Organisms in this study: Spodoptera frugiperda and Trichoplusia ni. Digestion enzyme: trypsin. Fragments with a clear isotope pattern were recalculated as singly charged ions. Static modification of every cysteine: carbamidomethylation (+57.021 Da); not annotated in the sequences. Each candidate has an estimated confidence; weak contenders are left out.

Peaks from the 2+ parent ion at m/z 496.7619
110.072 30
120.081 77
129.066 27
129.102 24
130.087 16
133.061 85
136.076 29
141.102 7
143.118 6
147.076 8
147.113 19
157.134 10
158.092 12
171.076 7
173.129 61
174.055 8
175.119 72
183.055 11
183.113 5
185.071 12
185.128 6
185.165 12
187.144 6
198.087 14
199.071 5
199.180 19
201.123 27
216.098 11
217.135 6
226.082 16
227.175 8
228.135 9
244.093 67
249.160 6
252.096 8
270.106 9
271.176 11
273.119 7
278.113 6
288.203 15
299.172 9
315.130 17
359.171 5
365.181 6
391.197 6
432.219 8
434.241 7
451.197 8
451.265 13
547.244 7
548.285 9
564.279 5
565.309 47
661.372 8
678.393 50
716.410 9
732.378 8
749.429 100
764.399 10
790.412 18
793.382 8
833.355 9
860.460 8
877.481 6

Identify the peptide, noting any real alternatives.
QDALDFRK, strong

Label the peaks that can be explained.
147.113 = y1 +K, 565.309 = y4 +DFR, 678.393 = y5 +L, 749.429 = y6 +A, 244.093 = b2 +QD, 315.130 = b3 +A, 129.102 = y1-H2O, 130.087 = y1-NH3, 548.285 = y4-NH3, 661.372 = y5-NH3, 226.082 = b2-H2O, 216.098 = a2, 120.081 = imm. F

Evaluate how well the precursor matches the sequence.
Referenced to the computed m/z of 496.7616, the error is +0.6 ppm.

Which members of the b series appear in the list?
b2 and b3.

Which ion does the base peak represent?
The ion y6 gives the peak at m/z 749.429; it corresponds to the last 6 residues (ALDFRK), charge 1+.

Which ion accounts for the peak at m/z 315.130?
What appears at m/z 315.130 is b3, namely the first 3 residues (QDA), charge 1+.